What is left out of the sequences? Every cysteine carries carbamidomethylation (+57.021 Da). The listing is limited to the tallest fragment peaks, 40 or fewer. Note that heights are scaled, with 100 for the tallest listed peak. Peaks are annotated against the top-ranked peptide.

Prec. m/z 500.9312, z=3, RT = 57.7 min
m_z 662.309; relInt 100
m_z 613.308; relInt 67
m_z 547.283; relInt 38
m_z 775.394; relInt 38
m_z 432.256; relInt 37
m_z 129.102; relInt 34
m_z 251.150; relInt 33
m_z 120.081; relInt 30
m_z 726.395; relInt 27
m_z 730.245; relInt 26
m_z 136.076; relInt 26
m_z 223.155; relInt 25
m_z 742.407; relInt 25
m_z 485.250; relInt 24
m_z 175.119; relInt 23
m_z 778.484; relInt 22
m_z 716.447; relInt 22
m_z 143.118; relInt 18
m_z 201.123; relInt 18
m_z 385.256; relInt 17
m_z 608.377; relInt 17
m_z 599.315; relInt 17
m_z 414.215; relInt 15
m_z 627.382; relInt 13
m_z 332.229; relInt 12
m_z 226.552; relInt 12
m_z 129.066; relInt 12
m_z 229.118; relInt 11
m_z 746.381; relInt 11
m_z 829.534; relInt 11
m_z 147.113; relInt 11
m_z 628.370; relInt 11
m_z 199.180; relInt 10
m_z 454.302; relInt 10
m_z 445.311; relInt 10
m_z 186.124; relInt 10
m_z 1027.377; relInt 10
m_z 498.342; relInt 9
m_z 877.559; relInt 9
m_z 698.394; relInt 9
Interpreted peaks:
* 175.119 = y1 +R
* 432.256 = y4 +TVG
* 547.283 = y5 +D
* 662.309 = y6 +D
* 775.394 = y7 +I
* 251.150 = b2 +HI
* 414.215 = b3 +Y
* 485.250 = b4 +A
* 613.308 = b5 +Q
* 726.395 = b6 +I
* 223.155 = a2
* 698.394 = a6
* 201.123 = internal TV
* 229.118 = internal ID
* 136.076 = imm. Y
Call: HIYAQIIDDTVGR
Probability: 0.99
Close rivals: none found
Calculated mass: 1499.7732 Da
Precursor mass error: -1.0 ppm
Matched intensity: 56%
Bonds covered: 9 of 12
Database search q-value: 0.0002
Protein match: Large ribosomal subunit protein uL18 (rplR, H9UD81)
Residues: 39-51
Measured neutral mass: 1499.772 Da
Probable co-eluting peptide: GAMDELPIR, 2+, precursor 501.26. Ions: b2 129.066, y3 385.256, y4 498.342, y5 627.382, y6 742.407

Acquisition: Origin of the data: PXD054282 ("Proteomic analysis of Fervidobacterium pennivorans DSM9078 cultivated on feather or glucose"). Species sampled: Fervidobacterium pennivorans DSM 9078. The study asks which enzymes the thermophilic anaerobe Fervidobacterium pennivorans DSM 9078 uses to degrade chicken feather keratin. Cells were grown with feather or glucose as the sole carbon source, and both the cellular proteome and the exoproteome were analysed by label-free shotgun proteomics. Enzyme used for proteolysis: trypsin. Instrument of acquisition: Orbitrap Exploris 480.